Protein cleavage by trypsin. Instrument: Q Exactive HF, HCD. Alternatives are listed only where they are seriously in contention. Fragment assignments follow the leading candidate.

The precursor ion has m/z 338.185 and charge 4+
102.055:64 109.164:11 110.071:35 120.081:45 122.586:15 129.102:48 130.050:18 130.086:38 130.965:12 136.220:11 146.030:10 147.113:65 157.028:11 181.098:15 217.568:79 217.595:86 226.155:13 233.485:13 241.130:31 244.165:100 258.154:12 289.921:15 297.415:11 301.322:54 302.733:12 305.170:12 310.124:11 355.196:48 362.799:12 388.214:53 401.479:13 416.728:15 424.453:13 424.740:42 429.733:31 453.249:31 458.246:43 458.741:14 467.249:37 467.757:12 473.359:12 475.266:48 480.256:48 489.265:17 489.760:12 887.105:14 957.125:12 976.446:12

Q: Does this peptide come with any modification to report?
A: No, nothing to report.

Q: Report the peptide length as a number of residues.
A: 11 residues.

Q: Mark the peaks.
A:
| m/z | ion |
|---|---|
| 102.06 | imm E |
| 120.08 | imm F |
| 122.59 | y2 2+ |
| 129.10 | y1-H2O |
| 130.09 | y1-NH3 |
| 147.11 | y1 |
| 226.16 | y2-H2O |
| 241.13 | b2-NH3 |
| 244.17 | y2 |
| 258.15 | b2 |
| 355.20 | y3-H2O |
| 388.21 | b6 2+ |
| 429.73 | b7-H2O 2+ |
| 480.26 | b8-H2O 2+ |
| 489.27 | b8 2+ |

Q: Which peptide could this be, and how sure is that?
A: TRVFRDTTEPK (confidence 0.99)